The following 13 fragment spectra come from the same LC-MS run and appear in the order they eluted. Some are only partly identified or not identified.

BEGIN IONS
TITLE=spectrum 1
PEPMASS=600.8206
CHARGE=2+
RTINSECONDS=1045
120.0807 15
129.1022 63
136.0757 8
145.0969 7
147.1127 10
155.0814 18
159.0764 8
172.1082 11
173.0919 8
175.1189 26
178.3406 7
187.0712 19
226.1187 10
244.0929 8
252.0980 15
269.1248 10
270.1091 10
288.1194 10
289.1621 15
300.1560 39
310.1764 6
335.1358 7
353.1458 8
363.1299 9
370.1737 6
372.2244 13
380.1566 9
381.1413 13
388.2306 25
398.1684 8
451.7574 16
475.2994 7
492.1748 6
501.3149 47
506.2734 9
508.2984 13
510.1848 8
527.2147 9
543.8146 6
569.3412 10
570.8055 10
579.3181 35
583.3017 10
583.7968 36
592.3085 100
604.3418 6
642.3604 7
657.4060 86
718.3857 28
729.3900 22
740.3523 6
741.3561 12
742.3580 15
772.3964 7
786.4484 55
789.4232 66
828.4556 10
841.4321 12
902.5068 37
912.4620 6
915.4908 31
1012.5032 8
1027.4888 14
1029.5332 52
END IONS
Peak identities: [(175.1189, "y1 +R"), (289.1621, "y2 +N"), (388.2306, "y3 +V"), (501.3149, "y4 +I"), (657.4060, "y6 +GV"), (786.4484, "y7 +E"), (915.4908, "y8 +E"), (1029.5332, "y9 +N"), (172.1082, "b1 +[Carbamyl]-K"), (1012.5032, "y9-NH3"), (269.1248, "b2-NH3"), (398.1684, "b3-NH3"), (527.2147, "b4-NH3"), (592.3085, "p-NH3^2"), (159.0764, "int(EG-CO)"), (187.0712, "int(EG)"), (244.0929, "int(NE)")]
Sequence: [Carbamyl]-KNEEGVIVNR [good]
Chemical formula: C49H85N17O18
Intensity explained: 42%
Stretches of unproven order: G5-V6

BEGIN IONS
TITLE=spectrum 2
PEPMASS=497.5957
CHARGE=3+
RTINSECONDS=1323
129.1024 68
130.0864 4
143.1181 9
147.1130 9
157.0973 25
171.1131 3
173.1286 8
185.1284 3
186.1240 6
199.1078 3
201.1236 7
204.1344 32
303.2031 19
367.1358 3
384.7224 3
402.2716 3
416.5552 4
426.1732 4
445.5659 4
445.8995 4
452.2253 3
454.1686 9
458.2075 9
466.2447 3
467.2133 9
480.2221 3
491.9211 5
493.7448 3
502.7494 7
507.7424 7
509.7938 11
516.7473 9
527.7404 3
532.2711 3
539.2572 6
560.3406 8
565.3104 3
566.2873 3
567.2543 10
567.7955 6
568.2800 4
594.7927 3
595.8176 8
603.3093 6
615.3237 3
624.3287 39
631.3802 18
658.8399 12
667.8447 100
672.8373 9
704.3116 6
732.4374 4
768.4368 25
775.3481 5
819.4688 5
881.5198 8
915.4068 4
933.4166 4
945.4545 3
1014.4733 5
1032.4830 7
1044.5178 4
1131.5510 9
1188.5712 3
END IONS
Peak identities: [(147.1130, "y1 +K"), (204.1344, "y2 +G"), (303.2031, "y3 +V"), (402.2716, "y4 +V"), (560.3406, "y6 +GT"), (631.3802, "y7 +A"), (768.4368, "y8 +H"), (384.7224, "y8^2"), (881.5198, "y9 +I"), (509.7938, "y10^2 +H"), (595.8176, "y12^2 +GD"), (624.3287, "y13^2 +G"), (416.5552, "y13^3"), (667.8447, "y14^2 +S"), (445.5659, "y14^3"), (157.0973, "b1 +[Carbamyl]-L"), (1188.5712, "b12"), (594.7927, "b12^2"), (672.8373, "b14^2 +VG"), (130.0864, "y1-NH3"), (186.1240, "y2-H2O"), (615.3237, "y13-H2O^2"), (658.8399, "y14-H2O^2"), (129.1024, "a1"), (491.9211, "p-NH3^3"), (173.1286, "int(TV-CO)"), (201.1236, "int(TV)"), (367.1358, "int(GGDH)"), (445.8995, "y14^3 iso1")]
Sequence: [Carbamyl]-LSGGDHIHAGTVVGK [good]
Chemical formula: C63H103N21O21
Intensity explained: 71%
Protein match: Ribulose bisphosphate carboxylase large chain (rbcL, O03042)
Protein positions: 320-334
Organism: Arabidopsis thaliana
Stretches of unproven order: G4-D5, G10-T11

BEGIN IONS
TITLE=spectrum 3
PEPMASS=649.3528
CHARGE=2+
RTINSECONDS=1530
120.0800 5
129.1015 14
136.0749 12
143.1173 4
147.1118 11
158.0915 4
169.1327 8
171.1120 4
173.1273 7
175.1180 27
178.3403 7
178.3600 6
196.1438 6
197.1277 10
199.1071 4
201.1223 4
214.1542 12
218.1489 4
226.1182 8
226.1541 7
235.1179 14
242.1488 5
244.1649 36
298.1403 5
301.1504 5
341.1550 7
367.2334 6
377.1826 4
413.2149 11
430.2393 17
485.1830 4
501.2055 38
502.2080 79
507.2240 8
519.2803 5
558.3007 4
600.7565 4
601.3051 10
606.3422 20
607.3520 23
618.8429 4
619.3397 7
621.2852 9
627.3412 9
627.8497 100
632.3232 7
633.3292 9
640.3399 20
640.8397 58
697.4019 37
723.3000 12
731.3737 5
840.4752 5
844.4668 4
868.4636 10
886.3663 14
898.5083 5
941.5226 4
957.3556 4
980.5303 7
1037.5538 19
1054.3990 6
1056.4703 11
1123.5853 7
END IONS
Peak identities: [(175.1180, "y1 +R"), (430.2393, "y4 +PTG"), (697.4019, "y7 +PGL"), (301.1504, "b3 +[Carbamyl]-SLG"), (601.3051, "b6 +GSR"), (868.4636, "b9 +PGL"), (1123.5853, "b12 +PTG"), (158.0915, "y1-NH3"), (413.2149, "y4-NH3"), (980.5303, "y10-NH3"), (1037.5538, "y11-NH3"), (519.2803, "y11-NH3^2"), (226.1182, "b2-H2O"), (640.8397, "p-NH3^2")]
Sequence: [Carbamyl]-SLGGSRPGLPTGR [tentative]

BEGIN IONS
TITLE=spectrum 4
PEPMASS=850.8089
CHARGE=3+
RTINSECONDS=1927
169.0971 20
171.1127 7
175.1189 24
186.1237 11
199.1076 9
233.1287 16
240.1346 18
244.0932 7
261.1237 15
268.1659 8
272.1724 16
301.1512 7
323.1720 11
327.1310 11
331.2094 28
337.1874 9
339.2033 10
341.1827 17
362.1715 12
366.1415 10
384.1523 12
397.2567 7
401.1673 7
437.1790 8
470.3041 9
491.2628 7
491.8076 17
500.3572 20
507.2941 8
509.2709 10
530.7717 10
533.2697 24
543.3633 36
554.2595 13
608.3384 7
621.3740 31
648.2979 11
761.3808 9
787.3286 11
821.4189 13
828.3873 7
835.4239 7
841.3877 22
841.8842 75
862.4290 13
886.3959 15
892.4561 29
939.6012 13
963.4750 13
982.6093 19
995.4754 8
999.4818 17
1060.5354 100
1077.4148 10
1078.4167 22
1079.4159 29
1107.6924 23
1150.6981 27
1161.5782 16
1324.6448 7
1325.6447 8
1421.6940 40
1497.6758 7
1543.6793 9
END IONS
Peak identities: [(543.3633, "y4"), (982.6093, "y9"), (491.8076, "y9^2"), (1150.6981, "y11 +PA"), (384.1523, "b5"), (554.2595, "b7 +VA"), (821.4189, "b10 +PVA"), (892.4561, "b11 +A"), (366.1415, "b5-H2O"), (240.1346, "int(AAP)"), (268.1659, "int(VAP)"), (327.1310, "int(PGGD)"), (337.1874, "int(APAP)"), (339.2033, "int(APVA)"), (341.1827, "int(PAAT)"), (397.2567, "int(PK[Carbamyl]K)"), (507.2941, "int(PVAAPA)"), (509.2709, "int(PAPAAT)")]
Sequence: GPGGDVAPVAAPAPAATPAPTAAVPK[Carbamyl]KK [speculative]; GPGGDVAPVAAPAPAATPAPTAAVPKK[Carbamyl]K [speculative]
Too few site-determining ions to place the modification firmly.

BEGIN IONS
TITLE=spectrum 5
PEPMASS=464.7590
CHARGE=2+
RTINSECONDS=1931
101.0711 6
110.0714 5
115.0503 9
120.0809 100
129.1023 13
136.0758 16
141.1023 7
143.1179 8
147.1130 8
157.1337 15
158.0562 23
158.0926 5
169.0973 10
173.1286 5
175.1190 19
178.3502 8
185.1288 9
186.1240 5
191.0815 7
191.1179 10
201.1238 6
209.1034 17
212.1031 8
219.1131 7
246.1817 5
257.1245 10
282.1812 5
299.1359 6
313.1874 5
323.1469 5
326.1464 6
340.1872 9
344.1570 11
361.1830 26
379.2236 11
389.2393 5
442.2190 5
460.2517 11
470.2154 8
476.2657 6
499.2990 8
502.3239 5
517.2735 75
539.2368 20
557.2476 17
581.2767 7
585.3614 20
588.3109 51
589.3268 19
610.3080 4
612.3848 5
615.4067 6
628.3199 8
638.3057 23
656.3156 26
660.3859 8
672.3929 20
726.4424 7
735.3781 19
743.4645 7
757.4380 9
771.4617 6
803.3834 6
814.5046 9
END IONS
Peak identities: [(147.1130, "y1 +K"), (246.1817, "y2 +V"), (585.3614, "y5 +PIE"), (672.3929, "y6 +S"), (771.4617, "y7 +V"), (158.0562, "b1 +[Carbamyl]-N"), (257.1245, "b2 +V"), (344.1570, "b3 +S"), (129.1023, "y1-H2O"), (326.1464, "b3-H2O")]
Sequence: [Carbamyl]-NVSPIEVK [tentative]

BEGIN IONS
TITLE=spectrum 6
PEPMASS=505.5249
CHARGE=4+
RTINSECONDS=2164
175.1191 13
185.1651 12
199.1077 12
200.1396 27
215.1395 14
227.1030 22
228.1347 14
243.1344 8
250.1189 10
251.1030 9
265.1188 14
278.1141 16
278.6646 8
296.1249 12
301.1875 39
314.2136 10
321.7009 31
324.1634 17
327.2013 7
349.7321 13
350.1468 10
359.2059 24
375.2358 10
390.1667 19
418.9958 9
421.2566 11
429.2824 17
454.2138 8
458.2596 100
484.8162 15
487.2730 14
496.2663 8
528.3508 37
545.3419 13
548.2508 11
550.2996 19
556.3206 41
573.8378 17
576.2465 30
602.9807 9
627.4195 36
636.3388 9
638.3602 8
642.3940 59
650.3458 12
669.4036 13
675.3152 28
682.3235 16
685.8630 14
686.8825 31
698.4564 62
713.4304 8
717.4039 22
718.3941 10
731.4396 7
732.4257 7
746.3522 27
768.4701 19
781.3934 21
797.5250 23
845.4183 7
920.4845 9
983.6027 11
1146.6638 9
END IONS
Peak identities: [(175.1191, "y1 +R"), (421.2566, "y3 +VF"), (550.2996, "y4 +E"), (920.4845, "y8"), (602.9807, "y16^3"), (650.3458, "b12^2"), (685.8630, "b13^2 +A"), (185.1651, "a2")]
Sequence: LVSHNLLNAHAEAVEVFR [fair]

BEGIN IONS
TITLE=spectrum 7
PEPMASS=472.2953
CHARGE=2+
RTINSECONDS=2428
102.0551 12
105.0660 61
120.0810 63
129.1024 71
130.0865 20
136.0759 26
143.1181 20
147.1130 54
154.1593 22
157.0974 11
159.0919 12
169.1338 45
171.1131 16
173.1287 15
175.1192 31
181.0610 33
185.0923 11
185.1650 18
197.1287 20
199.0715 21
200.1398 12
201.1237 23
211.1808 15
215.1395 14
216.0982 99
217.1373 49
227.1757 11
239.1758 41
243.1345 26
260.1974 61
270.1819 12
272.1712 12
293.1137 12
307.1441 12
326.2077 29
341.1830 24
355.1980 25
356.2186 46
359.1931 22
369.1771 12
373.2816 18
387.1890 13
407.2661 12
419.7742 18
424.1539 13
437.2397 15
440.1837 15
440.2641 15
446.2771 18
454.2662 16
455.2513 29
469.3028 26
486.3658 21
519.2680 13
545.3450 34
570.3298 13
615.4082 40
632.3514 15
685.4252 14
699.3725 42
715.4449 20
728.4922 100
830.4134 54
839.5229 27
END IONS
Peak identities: [(147.1130, "y1 +K"), (260.1974, "y2 +L"), (373.2816, "y3 +L"), (486.3658, "y4 +L"), (615.4082, "y5 +E"), (728.4922, "y6 +I"), (216.0982, "b2 +SQ"), (129.1024, "y1-H2O"), (130.0865, "y1-NH3"), (839.5229, "y7-NH3"), (419.7742, "y7-H2O^2"), (199.0715, "b2-NH3"), (356.2186, "int(IEL)"), (469.3028, "int(IELL)"), (102.0551, "Imm-E")]
Sequence: SQIELLLK [firm]
Chemical formula: C43H78N10O13
Intensity explained: 36%
Stretches of unproven order: S1-Q2

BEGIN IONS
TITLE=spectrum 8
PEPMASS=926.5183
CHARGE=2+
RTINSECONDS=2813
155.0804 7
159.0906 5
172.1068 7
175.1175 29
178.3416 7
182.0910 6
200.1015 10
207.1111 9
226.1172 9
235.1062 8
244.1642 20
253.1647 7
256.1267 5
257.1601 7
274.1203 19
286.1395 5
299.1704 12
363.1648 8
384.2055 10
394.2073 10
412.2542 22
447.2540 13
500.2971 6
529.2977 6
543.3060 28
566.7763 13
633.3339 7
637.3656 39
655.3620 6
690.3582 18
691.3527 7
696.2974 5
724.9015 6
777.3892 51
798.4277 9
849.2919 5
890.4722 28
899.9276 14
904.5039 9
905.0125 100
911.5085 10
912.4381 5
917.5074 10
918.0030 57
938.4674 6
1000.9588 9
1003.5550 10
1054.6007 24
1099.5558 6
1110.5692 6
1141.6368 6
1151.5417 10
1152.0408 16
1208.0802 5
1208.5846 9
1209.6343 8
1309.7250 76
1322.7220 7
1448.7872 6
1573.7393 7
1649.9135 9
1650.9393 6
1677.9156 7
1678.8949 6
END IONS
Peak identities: none made
Sequence: unassigned

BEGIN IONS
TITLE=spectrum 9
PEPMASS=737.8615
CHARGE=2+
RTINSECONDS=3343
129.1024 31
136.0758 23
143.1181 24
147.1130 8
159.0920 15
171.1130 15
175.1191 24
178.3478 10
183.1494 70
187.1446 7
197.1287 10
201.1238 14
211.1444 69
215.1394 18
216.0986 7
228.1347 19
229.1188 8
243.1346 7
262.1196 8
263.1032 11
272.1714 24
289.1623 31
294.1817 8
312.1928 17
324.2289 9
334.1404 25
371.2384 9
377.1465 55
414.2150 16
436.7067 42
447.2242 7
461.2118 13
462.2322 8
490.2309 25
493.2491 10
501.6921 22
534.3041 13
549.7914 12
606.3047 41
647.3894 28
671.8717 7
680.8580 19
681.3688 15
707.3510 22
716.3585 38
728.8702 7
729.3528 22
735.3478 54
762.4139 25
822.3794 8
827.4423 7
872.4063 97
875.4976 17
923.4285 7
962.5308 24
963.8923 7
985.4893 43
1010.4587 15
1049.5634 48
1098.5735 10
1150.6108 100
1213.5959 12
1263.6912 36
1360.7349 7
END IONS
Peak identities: [(175.1191, "y1 +R"), (606.3047, "y5"), (735.3478, "y6 +E"), (872.4063, "y7 +H"), (436.7067, "y7^2"), (985.4893, "y8 +L"), (493.2491, "y8^2"), (1098.5735, "y9 +L"), (549.7914, "y9^2"), (1213.5959, "y10 +D"), (262.1196, "b2 +[Carbamyl]-AF"), (377.1465, "b3 +D"), (490.2309, "b4 +L"), (462.2322, "a4"), (729.3528, "p-NH3^2")]
Sequence: [Carbamyl]-AFDLLHEGTC[Carbamidomethyl]LR [good]
Chemical formula: C63H99N19O20S
Intensity explained: 32%
Stretches of unproven order: A1-F2, G8-L11

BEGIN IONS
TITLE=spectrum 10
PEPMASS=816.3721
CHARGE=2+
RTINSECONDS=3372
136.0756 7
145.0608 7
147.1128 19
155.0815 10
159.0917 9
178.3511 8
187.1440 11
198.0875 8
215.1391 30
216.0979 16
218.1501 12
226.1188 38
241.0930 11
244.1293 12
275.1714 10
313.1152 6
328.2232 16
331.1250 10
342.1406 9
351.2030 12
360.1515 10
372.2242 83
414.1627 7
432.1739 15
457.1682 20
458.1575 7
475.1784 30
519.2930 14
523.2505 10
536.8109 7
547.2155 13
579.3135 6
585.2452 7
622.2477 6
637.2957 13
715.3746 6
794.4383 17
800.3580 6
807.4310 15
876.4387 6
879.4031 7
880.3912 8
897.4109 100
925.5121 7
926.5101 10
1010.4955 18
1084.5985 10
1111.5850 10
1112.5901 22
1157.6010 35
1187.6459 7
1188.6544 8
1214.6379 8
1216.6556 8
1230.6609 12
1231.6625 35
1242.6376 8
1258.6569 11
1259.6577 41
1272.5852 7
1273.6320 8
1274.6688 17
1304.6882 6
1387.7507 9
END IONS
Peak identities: [(147.1128, "y1 +K"), (351.2030, "y3 +GF"), (523.2505, "y5 +GD"), (637.2957, "y6 +N"), (800.3580, "y7 +Y"), (897.4109, "y8 +P"), (1010.4955, "y9 +L"), (1272.5852, "y11 +DF"), (145.0608, "b1 +[Carbamyl]-T"), (360.1515, "b3 +NT"), (475.1784, "b4 +D"), (622.2477, "b5 +F"), (879.4031, "y8-H2O"), (880.3912, "y8-NH3"), (241.0930, "b2-H2O"), (342.1406, "b3-H2O"), (457.1682, "b4-H2O"), (313.1152, "int(NTD-H2O)"), (331.1250, "int(NTD)"), (547.2155, "int(PYNGD)"), (136.0756, "Imm-Y")]
Sequence: [Carbamyl]-TNTDFLPYNGDGFK [good]
Chemical formula: C73H102N18O25
Intensity explained: 34%
Protein match: Oxygen-evolving enhancer protein 2-1, chloroplastic (PSBP1, Q42029)
Protein positions: 91-104
Organism: Arabidopsis thaliana
Stretches of unproven order: N2-T3, G10-D11, G12-F13

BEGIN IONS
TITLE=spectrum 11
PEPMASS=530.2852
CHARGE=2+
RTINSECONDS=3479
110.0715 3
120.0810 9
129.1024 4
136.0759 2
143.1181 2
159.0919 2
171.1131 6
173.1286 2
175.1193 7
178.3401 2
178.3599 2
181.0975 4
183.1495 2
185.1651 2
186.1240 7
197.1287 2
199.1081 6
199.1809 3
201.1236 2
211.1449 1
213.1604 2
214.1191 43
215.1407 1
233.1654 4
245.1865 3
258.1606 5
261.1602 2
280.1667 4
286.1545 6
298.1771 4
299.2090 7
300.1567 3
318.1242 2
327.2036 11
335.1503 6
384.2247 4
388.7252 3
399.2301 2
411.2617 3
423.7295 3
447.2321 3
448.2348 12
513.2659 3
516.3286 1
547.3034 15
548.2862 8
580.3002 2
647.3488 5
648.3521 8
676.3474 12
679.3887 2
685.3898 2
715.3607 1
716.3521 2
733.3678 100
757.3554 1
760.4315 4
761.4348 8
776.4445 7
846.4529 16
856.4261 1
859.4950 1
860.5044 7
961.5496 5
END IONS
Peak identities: [(175.1193, "y1 +R"), (335.1503, "y2 +C[Carbamidomethyl]"), (448.2348, "y3 +I"), (547.3034, "y4 +V"), (676.3474, "y5 +E"), (733.3678, "y6 +G"), (846.4529, "y7 +I"), (423.7295, "y7^2"), (214.1191, "b2 +[Carbamyl]-GL"), (327.2036, "b3 +I"), (384.2247, "b4 +G"), (513.2659, "b5 +E"), (318.1242, "y2-NH3"), (715.3607, "y6-H2O"), (186.1240, "a2"), (299.2090, "a3"), (143.1181, "int(IG-CO)"), (171.1131, "int(IG)"), (185.1651, "int(VI-CO)"), (213.1604, "int(VI)"), (300.1567, "int(IGE)")]
Sequence: [Carbamyl]-GLIGEVIC[Carbamidomethyl]R [good]
Chemical formula: C44H78N14O14S
Intensity explained: 64%
Protein match: Nucleoside diphosphate kinase 1 (NDK1, P39207)
Protein positions: 16-24
Organism: Arabidopsis thaliana
Stretches of unproven order: G1-L2

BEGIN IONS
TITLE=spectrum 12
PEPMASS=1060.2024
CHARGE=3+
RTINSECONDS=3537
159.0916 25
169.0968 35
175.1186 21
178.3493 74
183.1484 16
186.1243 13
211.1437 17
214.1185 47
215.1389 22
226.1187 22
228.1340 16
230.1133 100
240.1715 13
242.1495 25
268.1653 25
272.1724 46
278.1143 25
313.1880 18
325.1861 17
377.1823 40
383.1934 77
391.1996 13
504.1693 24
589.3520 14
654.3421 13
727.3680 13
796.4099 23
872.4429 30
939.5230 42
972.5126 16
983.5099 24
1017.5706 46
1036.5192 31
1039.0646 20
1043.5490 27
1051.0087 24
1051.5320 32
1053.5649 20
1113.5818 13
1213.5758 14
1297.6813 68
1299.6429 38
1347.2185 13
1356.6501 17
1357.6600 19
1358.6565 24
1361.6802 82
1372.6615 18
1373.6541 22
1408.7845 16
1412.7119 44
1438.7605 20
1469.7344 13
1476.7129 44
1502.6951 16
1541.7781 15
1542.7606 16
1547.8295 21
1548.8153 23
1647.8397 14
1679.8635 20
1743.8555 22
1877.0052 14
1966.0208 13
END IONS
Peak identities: [(175.1186, "y1 +R"), (796.4099, "y6"), (1113.5818, "y9 +FAV"), (1299.6429, "y11 +GE"), (1412.7119, "y12 +I"), (1541.7781, "y13 +E"), (1297.6813, "y23^2"), (214.1185, "b3 +VGG"), (1213.5758, "b12"), (186.1243, "a3"), (159.0916, "Imm-W")]
Sequence: VGGWSPISNVTDPQVVEIGEFAVSEYNKR via the M+1 peak [good]; VGGWSPISNVTDPQ[Deamidated]VVEIGEFAVSEYNKR [speculative]
The 1 Da shift has two readings: isotope or deamidation.
Chemical formula: C142H217N37O46
Intensity explained: 18%
Stretches of unproven order: V1-G3, W4-P6, I7-D12, P13-V16, G19-E20, F21-V23, S24-K28

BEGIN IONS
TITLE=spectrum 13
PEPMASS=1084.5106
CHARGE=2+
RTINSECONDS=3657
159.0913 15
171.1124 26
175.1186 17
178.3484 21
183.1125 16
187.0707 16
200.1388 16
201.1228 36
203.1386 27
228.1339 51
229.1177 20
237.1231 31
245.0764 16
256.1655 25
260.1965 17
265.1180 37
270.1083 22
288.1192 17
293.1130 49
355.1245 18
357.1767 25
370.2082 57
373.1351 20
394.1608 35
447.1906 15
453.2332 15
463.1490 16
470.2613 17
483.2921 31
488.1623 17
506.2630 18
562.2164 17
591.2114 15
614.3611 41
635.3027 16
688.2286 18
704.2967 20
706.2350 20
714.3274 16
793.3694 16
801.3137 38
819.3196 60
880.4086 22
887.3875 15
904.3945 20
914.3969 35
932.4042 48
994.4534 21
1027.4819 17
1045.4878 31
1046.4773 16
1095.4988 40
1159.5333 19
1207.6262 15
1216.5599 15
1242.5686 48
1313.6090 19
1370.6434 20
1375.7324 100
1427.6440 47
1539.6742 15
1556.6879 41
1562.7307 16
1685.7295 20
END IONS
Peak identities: [(260.1965, "y2 +LK"), (506.2630, "y4 +DM"), (635.3027, "y5 +E"), (793.3694, "y7 +SA"), (880.4086, "y8 +S"), (994.4534, "y9 +N"), (1095.4988, "y10 +T"), (1242.5686, "y11 +F"), (1313.6090, "y12 +A"), (1427.6440, "y14 +GG"), (714.3274, "y14^2"), (1556.6879, "y15 +E"), (1685.7295, "y16 +E"), (256.1655, "b2 +[Carbamyl]-VL"), (370.2082, "b3 +N"), (483.2921, "b4 +L"), (1539.6742, "y15-NH3"), (270.1083, "int(SAE-H2O)"), (288.1192, "int(SAE)"), (357.1767, "int(NLE)"), (373.1351, "int(EEGG)"), (470.2613, "int(LNLE)")]
Sequence: [Carbamyl]-VLNLEEGGAFTNSSAEDMLK [fair]

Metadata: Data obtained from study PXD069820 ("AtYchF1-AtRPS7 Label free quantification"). The analysed material came from Arabidopsis thaliana. Label-free proteomics of Arabidopsis seedlings overexpressing AtYchF1 or AtRPS7 in their respective knockdown mutant backgrounds. Lines expressing interaction-deficient mutant forms are included to assess the functional significance of the YchF1–RPS7 interaction, with Columbia wild type as a control. Experimental condition: material: whole seedlings; time: 11 days old. The proteins underwent trypsin digestion. Spectra were acquired by HCD fragmentation; the instrument was Orbitrap Fusion Lumos.